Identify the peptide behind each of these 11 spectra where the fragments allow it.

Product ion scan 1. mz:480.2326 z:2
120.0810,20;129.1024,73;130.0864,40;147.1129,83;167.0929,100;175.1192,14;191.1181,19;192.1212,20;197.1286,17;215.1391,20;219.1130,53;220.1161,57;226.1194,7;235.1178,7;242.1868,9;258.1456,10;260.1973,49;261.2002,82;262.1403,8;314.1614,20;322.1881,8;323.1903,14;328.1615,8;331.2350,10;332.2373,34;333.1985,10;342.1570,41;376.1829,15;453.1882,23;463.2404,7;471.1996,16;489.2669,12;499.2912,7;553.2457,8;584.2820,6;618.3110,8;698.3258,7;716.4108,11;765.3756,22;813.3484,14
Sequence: H[Carbamidomethyl]FELGGDK
Assignment confidence: about even
Not ruled out: [Carbamidomethyl]-HFELGGDK, less likely
Fragment matches (first sequence): 147.1129 y1, 262.1403 y2, 376.1829 y4, 489.2669 y5, 618.3110 y6, 765.3756 y7, 342.1570 b2, 471.1996 b3, 584.2820 b4, 698.3258 b6, 813.3484 b7, 129.1024 y1-H2O, 130.0864 y1-NH3, 453.1882 b3-H2O, 167.0929 a1, 314.1614 a2, 120.0810 immonium F

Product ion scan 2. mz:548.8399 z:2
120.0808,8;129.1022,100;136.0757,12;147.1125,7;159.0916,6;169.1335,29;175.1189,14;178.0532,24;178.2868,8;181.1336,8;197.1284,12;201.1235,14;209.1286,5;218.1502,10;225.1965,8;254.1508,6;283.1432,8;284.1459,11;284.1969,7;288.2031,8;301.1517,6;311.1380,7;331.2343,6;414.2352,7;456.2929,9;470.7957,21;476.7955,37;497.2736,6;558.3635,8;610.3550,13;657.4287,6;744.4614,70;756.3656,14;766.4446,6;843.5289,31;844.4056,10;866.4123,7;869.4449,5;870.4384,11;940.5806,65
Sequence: [Carbamidomethyl]-VPVSVNLLAK
Assignment confidence: highly likely
Fragment matches: 147.1125 y1, 218.1502 y2, 331.2343 y3, 558.3635 y5, 657.4287 y6, 744.4614 y7, 843.5289 y8, 940.5806 y9, 470.7957 y9++, 254.1508 b2, 766.4446 b7, 201.1235 y2-NH3, 129.1022 a1, 169.1335 internal PV-CO, 197.1284 internal PV, 301.1517 internal SVN, 414.2352 internal SVNL, 497.2736 internal PVSVN, 610.3550 internal PVSVNL

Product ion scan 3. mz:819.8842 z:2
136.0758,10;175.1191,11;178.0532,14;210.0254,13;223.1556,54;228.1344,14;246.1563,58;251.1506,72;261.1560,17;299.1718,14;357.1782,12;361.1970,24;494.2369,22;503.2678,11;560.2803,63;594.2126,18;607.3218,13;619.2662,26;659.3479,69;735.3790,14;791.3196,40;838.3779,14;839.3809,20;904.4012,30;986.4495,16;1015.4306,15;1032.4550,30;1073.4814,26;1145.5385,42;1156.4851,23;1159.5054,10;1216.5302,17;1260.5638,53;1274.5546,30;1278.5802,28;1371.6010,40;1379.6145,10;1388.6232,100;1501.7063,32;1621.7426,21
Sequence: HLQDLQLGDEEDAR
Assignment confidence: highly likely
Fragment matches: 175.1191 y1, 246.1563 y2, 619.2662 y5, 791.3196 y7, 904.4012 y8, 1032.4550 y9, 1145.5385 y10, 1260.5638 y11, 1388.6232 y12, 1501.7063 y13, 251.1506 b2, 494.2369 b4, 607.3218 b5, 735.3790 b6, 1278.5802 b11, 1015.4306 y9-NH3, 1371.6010 y12-NH3, 361.1970 b3-H2O, 223.1556 a2, 299.1718 internal QLG, 357.1782 internal LQD

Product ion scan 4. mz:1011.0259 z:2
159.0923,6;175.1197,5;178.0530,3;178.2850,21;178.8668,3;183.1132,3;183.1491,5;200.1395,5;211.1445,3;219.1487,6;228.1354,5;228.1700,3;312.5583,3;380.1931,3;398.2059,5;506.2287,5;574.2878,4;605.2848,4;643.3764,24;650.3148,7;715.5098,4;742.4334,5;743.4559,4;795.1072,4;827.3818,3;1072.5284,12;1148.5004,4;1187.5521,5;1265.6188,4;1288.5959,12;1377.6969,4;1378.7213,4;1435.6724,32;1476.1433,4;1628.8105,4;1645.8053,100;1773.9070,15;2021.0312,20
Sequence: FVKPIFTDESYLELYR picked at isotope +1
Assignment confidence: highly likely
Fragment matches: 175.1197 y1, 1072.5284 y8, 1187.5521 y9, 1288.5959 y10, 1435.6724 y11, 1645.8053 y13, 1773.9070 y14, 574.2878 b10-NH3++, 219.1487 a2, 183.1491 internal PI-CO, 211.1445 internal PI, 228.1700 internal VK

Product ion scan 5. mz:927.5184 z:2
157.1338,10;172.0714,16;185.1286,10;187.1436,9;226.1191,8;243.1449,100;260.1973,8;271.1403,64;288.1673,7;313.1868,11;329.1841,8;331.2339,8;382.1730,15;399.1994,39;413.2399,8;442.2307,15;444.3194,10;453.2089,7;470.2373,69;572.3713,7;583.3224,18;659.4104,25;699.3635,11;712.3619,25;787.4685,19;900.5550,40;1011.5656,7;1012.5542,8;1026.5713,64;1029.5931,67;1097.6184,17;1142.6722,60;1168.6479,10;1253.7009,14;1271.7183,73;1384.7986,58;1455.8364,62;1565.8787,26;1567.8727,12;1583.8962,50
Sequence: [Carbamidomethyl]-NVQALEIELQSQLALK
Assignment confidence: highly likely
Fragment matches: 260.1973 y2, 331.2339 y3, 444.3194 y4, 572.3713 y5, 659.4104 y6, 787.4685 y7, 900.5550 y8, 1029.5931 y9, 1142.6722 y10, 1271.7183 y11, 1384.7986 y12, 1455.8364 y13, 1583.8962 y14, 172.0714 b1, 271.1403 b2, 399.1994 b3, 470.2373 b4, 583.3224 b5, 712.3619 b6, 1012.5542 y9-NH3, 1253.7009 y11-H2O, 1565.8787 y14-H2O, 382.1730 b3-NH3, 453.2089 b4-NH3, 243.1449 a2, 157.1338 internal AL-CO, 185.1286 internal AL, 313.1868 internal QAL, 329.1841 internal LQS, 442.2307 internal QALE

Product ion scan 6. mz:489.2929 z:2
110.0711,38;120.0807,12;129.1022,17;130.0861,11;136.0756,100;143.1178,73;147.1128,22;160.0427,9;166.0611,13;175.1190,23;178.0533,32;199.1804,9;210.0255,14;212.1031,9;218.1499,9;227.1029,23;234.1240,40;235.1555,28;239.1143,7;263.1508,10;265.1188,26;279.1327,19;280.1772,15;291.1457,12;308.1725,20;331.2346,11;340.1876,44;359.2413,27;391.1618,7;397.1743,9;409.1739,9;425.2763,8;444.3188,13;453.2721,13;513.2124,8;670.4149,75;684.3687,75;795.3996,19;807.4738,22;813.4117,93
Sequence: [Carbamidomethyl]-IHPELLAK
Assignment confidence: highly likely
Fragment matches: 147.1128 y1, 218.1499 y2, 331.2346 y3, 444.3188 y4, 670.4149 y6, 807.4738 y7, 308.1725 b2, 129.1022 y1-H2O, 130.0861 y1-NH3, 143.1178 a1, 280.1772 a2, 340.1876 internal PEL, 453.2721 internal PELL, 110.0711 immonium H

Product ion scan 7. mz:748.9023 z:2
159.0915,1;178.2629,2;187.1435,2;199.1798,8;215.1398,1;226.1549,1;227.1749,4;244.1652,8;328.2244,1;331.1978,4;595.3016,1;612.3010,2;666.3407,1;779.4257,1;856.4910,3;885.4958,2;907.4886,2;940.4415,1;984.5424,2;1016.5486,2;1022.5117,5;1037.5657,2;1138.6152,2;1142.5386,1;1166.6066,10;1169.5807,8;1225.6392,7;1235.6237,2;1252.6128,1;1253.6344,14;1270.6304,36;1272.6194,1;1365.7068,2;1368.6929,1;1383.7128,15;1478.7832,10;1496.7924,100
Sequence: unknown

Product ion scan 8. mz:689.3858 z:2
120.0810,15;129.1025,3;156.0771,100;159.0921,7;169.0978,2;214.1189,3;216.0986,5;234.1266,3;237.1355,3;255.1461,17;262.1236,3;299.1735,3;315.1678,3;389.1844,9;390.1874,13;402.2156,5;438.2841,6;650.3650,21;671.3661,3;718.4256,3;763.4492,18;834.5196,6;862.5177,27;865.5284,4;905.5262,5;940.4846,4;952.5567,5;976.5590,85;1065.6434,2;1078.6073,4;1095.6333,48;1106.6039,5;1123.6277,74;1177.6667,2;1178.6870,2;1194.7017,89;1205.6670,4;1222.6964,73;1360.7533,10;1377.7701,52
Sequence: APIRPDIVNFVH
Assignment confidence: almost certain
Fragment matches: 156.0771 y1, 255.1461 y2, 402.2156 y3, 940.4846 y8, 169.0978 b2, 438.2841 b4, 650.3650 b6, 763.4492 b7, 862.5177 b8, 976.5590 b9, 1123.6277 b10, 1222.6964 b11, 237.1355 y2-H2O, 1106.6039 b10-NH3, 1205.6670 b11-NH3, 834.5196 a8, 1095.6333 a10, 1194.7017 a11, 1377.7701 precursor, 214.1189 internal VN, 120.0810 immonium F

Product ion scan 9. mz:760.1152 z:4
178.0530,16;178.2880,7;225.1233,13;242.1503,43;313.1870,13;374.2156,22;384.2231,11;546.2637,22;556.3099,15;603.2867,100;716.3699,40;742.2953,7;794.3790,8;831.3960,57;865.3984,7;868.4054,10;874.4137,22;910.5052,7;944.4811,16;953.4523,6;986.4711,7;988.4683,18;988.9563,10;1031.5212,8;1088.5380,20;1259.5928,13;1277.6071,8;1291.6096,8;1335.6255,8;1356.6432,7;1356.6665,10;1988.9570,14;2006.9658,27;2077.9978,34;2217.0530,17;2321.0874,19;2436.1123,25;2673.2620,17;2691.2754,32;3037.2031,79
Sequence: LQAALDNE[Carbamidomethyl]AGGRPAMEPGNGSLDLGGDAAGR
Assignment confidence: less likely
Not ruled out: LQAALDNEAGGRPAME[Carbamidomethyl]PGNGSLDLGGDAAGR, less likely; LQAALD[Carbamidomethyl]NEAGGRPAMEPGNGSLDLGGDAAGR, less likely
Fragment matches (first sequence): 374.2156 y4, 546.2637 y6, 603.2867 y7, 716.3699 y8, 831.3960 y9, 944.4811 y10, 1031.5212 y11, 1088.5380 y12, 1259.5928 y14, 1356.6432 y15, 242.1503 b2, 313.1870 b3, 384.2231 b4, 225.1233 b2-NH3

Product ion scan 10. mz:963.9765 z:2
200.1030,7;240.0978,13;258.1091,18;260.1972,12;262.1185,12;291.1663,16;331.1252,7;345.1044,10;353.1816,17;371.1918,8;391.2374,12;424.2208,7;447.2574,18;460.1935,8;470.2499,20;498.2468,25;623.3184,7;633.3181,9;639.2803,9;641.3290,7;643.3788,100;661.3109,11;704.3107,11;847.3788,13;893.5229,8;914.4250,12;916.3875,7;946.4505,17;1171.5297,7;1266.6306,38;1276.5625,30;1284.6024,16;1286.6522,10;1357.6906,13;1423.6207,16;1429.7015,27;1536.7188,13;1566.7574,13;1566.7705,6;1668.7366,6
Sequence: GGFVHYGEVTNDFIMLK
Assignment confidence: almost certain
Fragment matches: 260.1972 y2, 391.2374 y3, 1266.6306 y11, 1429.7015 y12, 1566.7574 y13, 262.1185 b3, 498.2468 b5, 661.3109 b6, 847.3788 b8, 946.4505 b9, 1276.5625 b12, 1423.6207 b13, 1536.7188 b14, 470.2499 a5, 633.3181 a6, 331.1252 internal TND

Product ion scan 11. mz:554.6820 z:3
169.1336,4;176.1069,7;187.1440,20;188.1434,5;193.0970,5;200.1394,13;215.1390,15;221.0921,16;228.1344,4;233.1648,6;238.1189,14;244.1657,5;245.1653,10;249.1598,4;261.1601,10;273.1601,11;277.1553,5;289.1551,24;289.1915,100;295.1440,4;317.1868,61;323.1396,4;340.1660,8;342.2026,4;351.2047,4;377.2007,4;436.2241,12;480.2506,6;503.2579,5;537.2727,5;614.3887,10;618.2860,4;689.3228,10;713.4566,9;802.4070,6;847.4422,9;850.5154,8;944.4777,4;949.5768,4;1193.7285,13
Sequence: [Carbamidomethyl]-GLLKPGLNVVLEKPK
Assignment confidence: less likely
Fragment matches: 244.1657 y2, 614.3887 y5, 713.4566 y6, 1193.7285 y11, 228.1344 b2, 850.5154 b8, 949.5768 b9, 200.1394 a2

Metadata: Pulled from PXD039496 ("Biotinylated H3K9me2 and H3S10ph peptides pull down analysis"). organism=Mus musculus. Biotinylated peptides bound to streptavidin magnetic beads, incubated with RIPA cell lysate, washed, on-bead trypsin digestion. The enzyme used for digestion was trypsin. The measurements were made on Orbitrap Fusion Lumos. Fragments with a clear isotope pattern were recalculated as singly charged ions.